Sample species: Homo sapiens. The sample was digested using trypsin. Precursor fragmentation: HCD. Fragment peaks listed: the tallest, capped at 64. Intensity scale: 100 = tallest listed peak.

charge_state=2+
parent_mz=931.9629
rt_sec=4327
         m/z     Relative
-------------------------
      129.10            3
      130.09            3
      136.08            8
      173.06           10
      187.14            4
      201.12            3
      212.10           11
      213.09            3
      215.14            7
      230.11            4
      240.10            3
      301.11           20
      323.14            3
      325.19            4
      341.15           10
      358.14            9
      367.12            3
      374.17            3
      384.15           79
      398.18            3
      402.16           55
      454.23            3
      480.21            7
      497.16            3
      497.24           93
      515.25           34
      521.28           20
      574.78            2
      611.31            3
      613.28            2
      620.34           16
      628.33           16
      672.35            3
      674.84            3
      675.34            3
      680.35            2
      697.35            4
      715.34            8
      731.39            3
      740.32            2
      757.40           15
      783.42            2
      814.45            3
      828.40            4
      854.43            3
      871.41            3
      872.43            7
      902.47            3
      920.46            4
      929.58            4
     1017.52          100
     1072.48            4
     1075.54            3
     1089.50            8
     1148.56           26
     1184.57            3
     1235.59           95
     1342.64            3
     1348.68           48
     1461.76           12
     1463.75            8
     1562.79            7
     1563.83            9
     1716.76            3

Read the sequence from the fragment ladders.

The neutral mass calculated from the precursor m/z 931.9629 and charge 2+ is 1861.911 Da.

y series (read from the C-terminus; start 19.018, water plus a proton):
y 521.28: +502.26 = a gap, left open
y 620.34: +99.06 = V
y 757.40: +137.06 = H
y 920.46: +163.06 = Y
y 1017.52: +97.06 = P
y 1148.56: +131.04 = M
y 1235.59: +87.03 = S
y 1348.68: +113.09 = L/I
y 1461.76: +113.08 = L/I
y 1562.79: +101.03 = T
The gap from the last y ion to the whole peptide (MH+) is 300.13, which corresponds to a gap that could be H + Y, or N + W

b ions, from the N-terminus, starting at a proton (1.007):
b 173.06: +172.05 = a gap that could be D + G
b 301.11: +128.05 = Q
b 402.16: +101.05 = T
b 515.25: +113.09 = L/I
b 628.33: +113.08 = L/I
b 1342.64: +714.31 = a gap, left open
Mass difference, last b ion to MH+ minus H2O: 502.27 = a gap, left open

The steps fix <172.05>QTLLSMPYHV<502.26>, where a mass stands for residues that they leave open. L stands for leucine or isoleucine, which have the same mass.

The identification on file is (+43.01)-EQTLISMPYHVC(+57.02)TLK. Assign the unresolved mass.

(+43.01)-E accounts for the 172.05 gap (calc. 172.048).
C(+57.02)TLK accounts for the 502.26 gap (calc. 502.257).
Its calculated mass is 1861.907 Da, and the precursor gives 1861.911.

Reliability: secure, 99%
Assignments:
y1-H2O+: 129.10
y1-NH3+: 130.09
Y immonium: 136.08
b1+: 173.06
internal TL-CO: 187.14
internal IS: 201.12
internal QT-H2O: 212.10
internal TL: 215.14
internal QT: 230.11
b2+: 301.11
a3+: 374.17
b3-H2O+: 384.15
internal PYH: 398.18
b3+: 402.16
b4-H2O+: 497.24
b4+: 515.25
y4+: 521.28
y9++: 574.78
b5-NH3+: 611.31
b10-H2O++: 613.28
y5+: 620.34
b5+: 628.33
y11++: 674.84
y11++ 13C: 675.34
b6-H2O+: 697.35
y12++: 731.39
y6+: 757.40
b7-H2O+: 828.40
y7+: 920.46
y8+: 1017.52
b9-NH3+: 1089.50
y9+: 1148.56
y10+: 1235.59
b11+: 1342.64
y11+: 1348.68
y12+: 1461.76
y13+: 1562.79